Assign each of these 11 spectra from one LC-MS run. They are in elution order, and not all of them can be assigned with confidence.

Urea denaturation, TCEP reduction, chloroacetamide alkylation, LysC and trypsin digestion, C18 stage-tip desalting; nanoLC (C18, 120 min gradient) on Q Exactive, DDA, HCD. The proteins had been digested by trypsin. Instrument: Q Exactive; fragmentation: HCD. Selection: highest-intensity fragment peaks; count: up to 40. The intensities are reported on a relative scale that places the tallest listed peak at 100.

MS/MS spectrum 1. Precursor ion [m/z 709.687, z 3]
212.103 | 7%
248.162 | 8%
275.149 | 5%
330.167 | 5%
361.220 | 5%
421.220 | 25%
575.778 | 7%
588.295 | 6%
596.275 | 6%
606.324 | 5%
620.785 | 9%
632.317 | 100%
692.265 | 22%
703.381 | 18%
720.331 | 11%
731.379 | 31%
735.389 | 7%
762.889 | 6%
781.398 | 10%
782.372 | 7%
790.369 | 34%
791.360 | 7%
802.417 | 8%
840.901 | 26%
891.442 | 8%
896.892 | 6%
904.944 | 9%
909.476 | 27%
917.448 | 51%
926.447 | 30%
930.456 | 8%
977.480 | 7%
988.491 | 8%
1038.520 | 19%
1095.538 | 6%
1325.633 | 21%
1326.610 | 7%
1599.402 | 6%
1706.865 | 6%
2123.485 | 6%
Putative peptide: RYTPNVADATEAQIQQATK with a sodium ion in place of a proton (+21.982 Da) (unlocalised)
Estimated confidence: 90%
Matched peaks:
632.32  b5
917.45  b8
731.38  b6
840.90  b15 2+
421.22  b3
1325.63  y12
1038.52  y9
720.33  b13 2+
904.94  b16 2+
620.79  b11 2+
802.42  b7
988.49  b9
248.16  y2
212.10  internal PN

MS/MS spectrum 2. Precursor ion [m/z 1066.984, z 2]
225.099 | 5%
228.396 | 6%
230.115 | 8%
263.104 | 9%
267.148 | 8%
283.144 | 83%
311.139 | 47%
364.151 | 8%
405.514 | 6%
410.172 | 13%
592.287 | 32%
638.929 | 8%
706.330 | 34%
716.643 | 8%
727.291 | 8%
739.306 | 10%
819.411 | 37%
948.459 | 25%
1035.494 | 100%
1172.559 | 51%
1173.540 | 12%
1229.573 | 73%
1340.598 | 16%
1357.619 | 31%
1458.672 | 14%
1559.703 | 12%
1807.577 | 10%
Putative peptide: ATMAGELTM[+15.9949]IHGVPAGC[+57.0215]DER at M+1
Estimated confidence: 25%
Matched peaks:
1035.49  b10
1229.57  b12
1172.56  b11
1357.62  y12
1340.60  y12-NH3
1458.67  y13

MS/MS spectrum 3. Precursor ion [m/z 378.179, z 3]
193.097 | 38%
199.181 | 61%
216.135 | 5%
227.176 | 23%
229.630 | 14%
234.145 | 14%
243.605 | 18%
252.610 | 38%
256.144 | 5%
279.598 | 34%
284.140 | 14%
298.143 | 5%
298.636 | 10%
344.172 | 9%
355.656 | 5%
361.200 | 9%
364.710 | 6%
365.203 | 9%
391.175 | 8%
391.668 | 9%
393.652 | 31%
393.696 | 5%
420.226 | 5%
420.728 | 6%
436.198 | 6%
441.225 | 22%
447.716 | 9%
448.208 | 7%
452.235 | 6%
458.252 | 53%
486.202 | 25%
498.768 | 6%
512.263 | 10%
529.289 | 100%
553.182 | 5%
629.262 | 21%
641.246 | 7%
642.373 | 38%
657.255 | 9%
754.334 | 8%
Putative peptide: GYLADVELSK + a calcium ion in place of two protons (+37.947 Da) (site open)
Estimated confidence: 35%
Matched peaks:
458.25  y4-H2O
193.10  a2
629.26  a6
229.63  y4-H2O 2+
234.15  y2
447.72  y8-H2O 2+
657.26  b6
391.67  y7-NH3 2+
391.18  y7-H2O 2+
448.21  y8-NH3 2+
216.14  y2-H2O
355.66  y6-H2O 2+

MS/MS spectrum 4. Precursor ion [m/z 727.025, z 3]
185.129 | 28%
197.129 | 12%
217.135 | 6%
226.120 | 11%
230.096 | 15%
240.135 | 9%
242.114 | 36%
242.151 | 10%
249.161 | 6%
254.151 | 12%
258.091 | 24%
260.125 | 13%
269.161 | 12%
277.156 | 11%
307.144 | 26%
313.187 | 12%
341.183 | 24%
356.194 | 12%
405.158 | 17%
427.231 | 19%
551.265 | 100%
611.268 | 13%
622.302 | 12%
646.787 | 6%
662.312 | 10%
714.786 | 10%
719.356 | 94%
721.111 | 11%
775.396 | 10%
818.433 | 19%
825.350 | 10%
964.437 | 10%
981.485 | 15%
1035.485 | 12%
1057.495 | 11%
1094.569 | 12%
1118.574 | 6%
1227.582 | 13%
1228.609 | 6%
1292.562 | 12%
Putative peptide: ALYPC[+57.0215]PLHGISEDDAIASIH
Estimated confidence: 90%
Matched peaks:
185.13  b2
427.23  y4
1227.58  y12
356.19  y3
269.16  y2

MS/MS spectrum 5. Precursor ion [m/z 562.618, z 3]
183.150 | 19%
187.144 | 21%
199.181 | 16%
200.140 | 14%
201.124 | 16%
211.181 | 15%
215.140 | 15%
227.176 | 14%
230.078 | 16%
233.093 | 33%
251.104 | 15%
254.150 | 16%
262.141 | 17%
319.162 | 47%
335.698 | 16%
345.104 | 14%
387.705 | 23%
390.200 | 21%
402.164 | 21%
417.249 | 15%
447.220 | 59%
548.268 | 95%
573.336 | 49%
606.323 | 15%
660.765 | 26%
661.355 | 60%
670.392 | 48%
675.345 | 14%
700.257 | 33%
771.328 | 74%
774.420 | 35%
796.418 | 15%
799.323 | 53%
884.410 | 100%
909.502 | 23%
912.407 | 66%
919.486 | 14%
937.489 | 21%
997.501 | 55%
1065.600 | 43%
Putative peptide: YDDNIGVIILTGAGDK, carrying a sodium ion in place of a proton (+21.982 Da) at an undetermined site
Estimated confidence: 90%
Matched peaks:
884.41  a8
548.27  y6
771.33  a7
912.41  b8
661.36  y7
447.22  y5
799.32  b7
319.16  y3
700.26  b6
390.20  y4
262.14  y2
251.10  a2

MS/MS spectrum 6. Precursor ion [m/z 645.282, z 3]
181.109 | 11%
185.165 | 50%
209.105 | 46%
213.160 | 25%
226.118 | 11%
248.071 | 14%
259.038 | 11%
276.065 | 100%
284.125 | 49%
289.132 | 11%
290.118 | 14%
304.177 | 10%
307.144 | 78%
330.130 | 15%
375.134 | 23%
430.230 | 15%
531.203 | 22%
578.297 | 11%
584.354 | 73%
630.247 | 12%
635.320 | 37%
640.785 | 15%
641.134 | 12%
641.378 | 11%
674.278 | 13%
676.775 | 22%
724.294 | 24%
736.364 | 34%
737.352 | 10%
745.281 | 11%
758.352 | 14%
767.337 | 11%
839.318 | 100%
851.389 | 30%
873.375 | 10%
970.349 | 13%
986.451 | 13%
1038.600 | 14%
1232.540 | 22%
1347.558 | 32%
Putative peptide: DC[+57.0215]VLVDDMIDTGGTLC[+57.0215]K, carrying a sodium ion in place of a proton (+21.982 Da) at an undetermined site
Estimated confidence: 90%
Matched peaks:
839.32  b7
276.07  b2
307.14  y2
185.17  internal VL-CO
635.32  y6
736.36  y7
1347.56  y12
851.39  y8
213.16  internal VL
375.13  b3
1232.54  y11
248.07  a2
290.12  y2-NH3
970.35  b8
674.28  y12 2+
289.13  y2-H2O
578.30  y5

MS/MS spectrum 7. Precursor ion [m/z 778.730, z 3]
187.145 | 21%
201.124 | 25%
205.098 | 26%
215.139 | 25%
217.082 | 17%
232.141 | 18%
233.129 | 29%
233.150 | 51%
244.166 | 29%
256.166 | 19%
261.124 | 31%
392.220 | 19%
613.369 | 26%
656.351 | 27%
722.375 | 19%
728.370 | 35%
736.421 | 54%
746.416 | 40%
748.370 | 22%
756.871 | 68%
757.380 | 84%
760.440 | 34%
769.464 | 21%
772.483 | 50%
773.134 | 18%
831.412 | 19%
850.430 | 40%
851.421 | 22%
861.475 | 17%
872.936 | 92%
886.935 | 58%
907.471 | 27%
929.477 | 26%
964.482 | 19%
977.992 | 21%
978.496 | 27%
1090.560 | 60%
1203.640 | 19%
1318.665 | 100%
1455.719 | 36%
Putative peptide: RIETLFTNDLDHGPYISETL
Estimated confidence: 99%
Matched peaks:
1318.67  b11
757.38  b13 2+ M+1
756.87  b13 2+
1090.56  b9
886.94  b15 2+
233.15  y2
1455.72  b12
728.37  b12 2+
760.44  b6
261.12  internal PY
233.13  internal PY-CO
978.50  b17-NH3 2+
613.37  b5
215.14  y2-H2O
201.12  internal IS
748.37  b13-NH3 2+
977.99  b17-H2O 2+
1203.64  b10
217.08  internal SE
861.48  b7

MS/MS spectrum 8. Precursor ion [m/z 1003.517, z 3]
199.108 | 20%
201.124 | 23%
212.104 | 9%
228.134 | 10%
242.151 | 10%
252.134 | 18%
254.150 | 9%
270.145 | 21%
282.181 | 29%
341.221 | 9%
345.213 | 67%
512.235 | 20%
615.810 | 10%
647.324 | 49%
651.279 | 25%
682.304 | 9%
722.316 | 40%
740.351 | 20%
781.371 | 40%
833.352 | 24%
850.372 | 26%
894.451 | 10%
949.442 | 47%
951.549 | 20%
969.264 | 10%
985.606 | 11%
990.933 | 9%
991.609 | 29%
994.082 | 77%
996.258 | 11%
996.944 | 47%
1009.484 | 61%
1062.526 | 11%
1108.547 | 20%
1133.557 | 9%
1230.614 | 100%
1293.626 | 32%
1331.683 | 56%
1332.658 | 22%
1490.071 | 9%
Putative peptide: [+26.0157]-DKPEDAVLDVQGIATVTPAIVQAC[+57.0215]TQDK
Estimated confidence: 85%
Matched peaks:
1230.61  y11
1009.48  b9
647.32  b12 2+
949.44  y8
722.32  y6
781.37  b7
1293.63  b12
282.18  internal PAI
850.37  y7
651.28  y5
833.35  y7-NH3
201.12  internal TV
270.15  b2
199.11  internal TP
1108.55  b10
512.24  internal PEDAV
252.13  b2-H2O
1062.53  y9
894.45  b8
242.15  a2
615.81  y11 2+
228.13  internal VQ
1133.56  y10
682.30  b6

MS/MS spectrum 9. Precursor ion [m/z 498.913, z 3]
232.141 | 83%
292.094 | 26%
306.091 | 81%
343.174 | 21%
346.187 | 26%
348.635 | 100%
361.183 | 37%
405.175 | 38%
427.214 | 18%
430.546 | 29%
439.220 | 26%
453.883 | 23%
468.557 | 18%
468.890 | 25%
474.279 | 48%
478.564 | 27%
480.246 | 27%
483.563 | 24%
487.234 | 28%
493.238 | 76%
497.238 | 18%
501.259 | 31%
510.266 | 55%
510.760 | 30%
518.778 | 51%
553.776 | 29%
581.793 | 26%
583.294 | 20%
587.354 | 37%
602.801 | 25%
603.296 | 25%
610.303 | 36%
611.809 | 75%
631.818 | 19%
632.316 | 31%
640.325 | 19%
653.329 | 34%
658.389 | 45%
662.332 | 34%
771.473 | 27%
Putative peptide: GNTGENLLALLEGR, carrying a calcium ion in place of two protons (+37.947 Da) at an undetermined site
Estimated confidence: 90%
Matched peaks:
232.14  y2
493.24  p-NH3 3+
611.81  y11 2+
658.39  y6
587.35  y5
361.18  y3
653.33  y12-H2O 2+
662.33  y12 2+
771.47  y7
602.80  y11-H2O 2+
603.30  y11-NH3 2+
343.17  y3-H2O
583.29  y10 2+

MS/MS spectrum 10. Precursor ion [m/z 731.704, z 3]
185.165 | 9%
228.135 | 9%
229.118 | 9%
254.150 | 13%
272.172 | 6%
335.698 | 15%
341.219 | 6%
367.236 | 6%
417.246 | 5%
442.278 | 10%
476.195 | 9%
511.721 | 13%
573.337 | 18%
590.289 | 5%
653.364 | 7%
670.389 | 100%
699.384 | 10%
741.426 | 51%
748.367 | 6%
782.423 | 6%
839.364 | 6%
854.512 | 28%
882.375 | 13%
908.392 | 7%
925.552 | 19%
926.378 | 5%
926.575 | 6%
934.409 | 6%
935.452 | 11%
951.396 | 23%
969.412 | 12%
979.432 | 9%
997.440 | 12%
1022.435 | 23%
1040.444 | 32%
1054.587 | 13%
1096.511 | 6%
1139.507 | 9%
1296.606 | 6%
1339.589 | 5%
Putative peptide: [+43.0058]-GPLDHDGFSAVEAIAPGVIER
Estimated confidence: 70%
Matched peaks:
670.39  y6
741.43  y7
1040.44  b10
854.51  y8
1022.44  b10-H2O
951.40  b9-H2O
925.55  y9
573.34  y5
335.70  y6 2+
254.15  internal PGV
511.72  b10-H2O 2+
1054.59  y10
882.38  b8
969.41  b9
229.12  internal LD
1139.51  b11
653.36  y6-NH3
367.24  internal PGVI
1339.59  b13
417.25  y3

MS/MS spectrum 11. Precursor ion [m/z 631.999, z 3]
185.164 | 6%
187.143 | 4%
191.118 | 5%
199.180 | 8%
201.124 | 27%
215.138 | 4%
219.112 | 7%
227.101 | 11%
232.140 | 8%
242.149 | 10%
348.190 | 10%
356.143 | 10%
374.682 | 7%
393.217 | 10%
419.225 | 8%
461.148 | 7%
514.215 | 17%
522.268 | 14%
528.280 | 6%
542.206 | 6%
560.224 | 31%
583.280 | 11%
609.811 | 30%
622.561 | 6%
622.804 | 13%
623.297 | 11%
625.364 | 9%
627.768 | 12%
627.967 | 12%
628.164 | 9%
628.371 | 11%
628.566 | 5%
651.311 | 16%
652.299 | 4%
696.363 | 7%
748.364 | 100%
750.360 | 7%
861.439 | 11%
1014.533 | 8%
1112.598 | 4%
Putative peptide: SLFAIGIDNTLPEEFAR at M+1
Estimated confidence: 99%
Matched peaks:
748.36  y6
201.12  b2
651.31  y5
522.27  y4
861.44  y7
227.10  internal PE
348.19  b3
393.22  y3
356.14  internal PEE
242.15  internal AIG
419.23  b4
1014.53  b10-H2O
219.11  internal FA
374.68  y6 2+
191.12  internal FA-CO
215.14  internal TL
187.14  internal TL-CO